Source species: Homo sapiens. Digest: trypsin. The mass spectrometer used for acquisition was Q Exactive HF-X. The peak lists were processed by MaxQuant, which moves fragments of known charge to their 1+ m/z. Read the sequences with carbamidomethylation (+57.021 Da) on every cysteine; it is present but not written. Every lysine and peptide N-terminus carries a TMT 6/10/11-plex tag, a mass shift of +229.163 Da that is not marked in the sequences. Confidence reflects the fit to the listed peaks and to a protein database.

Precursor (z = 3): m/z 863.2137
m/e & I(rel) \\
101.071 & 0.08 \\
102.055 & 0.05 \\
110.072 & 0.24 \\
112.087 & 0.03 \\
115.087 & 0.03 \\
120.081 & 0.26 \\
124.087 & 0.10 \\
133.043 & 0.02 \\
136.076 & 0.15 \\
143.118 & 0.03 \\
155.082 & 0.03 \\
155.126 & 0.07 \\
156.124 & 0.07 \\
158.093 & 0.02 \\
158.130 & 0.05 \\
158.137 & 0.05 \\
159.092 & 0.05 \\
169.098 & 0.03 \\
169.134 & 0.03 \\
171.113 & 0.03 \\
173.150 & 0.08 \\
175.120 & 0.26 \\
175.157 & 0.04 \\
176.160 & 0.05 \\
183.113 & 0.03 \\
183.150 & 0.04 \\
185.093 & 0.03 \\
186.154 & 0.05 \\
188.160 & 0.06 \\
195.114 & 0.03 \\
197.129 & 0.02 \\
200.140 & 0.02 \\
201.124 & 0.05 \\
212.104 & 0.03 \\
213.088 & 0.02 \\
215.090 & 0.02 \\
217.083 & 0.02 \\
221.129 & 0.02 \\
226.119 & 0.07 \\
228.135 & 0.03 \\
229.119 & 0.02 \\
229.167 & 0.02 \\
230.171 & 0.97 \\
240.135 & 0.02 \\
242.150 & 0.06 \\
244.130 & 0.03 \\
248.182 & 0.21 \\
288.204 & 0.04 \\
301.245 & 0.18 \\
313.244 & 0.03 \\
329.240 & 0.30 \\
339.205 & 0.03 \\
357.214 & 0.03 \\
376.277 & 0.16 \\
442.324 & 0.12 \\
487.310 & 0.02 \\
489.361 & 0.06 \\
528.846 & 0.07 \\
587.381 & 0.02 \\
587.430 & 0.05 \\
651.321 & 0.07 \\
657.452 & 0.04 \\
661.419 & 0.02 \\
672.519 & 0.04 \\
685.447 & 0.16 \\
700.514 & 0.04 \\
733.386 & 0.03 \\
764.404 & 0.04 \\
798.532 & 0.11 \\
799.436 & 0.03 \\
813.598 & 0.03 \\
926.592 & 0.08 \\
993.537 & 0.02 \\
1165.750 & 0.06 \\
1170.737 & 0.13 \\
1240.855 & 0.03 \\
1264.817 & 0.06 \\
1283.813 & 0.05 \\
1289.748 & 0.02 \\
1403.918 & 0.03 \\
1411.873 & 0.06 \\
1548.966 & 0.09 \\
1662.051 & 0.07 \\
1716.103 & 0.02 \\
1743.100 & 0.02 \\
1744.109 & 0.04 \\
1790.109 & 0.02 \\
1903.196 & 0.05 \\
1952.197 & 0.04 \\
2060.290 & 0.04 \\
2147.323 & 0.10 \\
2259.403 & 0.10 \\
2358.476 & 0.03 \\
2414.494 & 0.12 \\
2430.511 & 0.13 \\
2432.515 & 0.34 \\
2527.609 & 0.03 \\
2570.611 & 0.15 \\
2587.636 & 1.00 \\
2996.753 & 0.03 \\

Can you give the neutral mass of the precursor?
M = (m/z − 1.00728) × 3 = 2586.619 Da.

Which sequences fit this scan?
- VISGVLQLGNIVFKKER [near certain, 99%]

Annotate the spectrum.
imm Q = 101.071 | imm E = 102.055 | imm R-NH3 = 112.087 | imm F = 120.081 | y1-NH3+ = 158.093 | y1+ = 175.120 | int SGV-H2O = 226.119 | cleaved tag = 230.171 | int SGV = 244.130 | a1+ = 301.245 | b1+ = 329.240 | int ISGV = 357.214 | b2+ = 442.324 | a5+ = 657.452 | y3+ = 661.419 | b5+ = 685.447 | b6+ = 798.532 | b7+ = 926.592 | y5+ = 1165.750 | y6+ = 1264.817 | y9+ = 1548.966 | y10+ = 1662.051 | y11+ = 1790.109 | y12+ = 1903.196 | y16+ = 2259.403 | precursor+ = 2587.636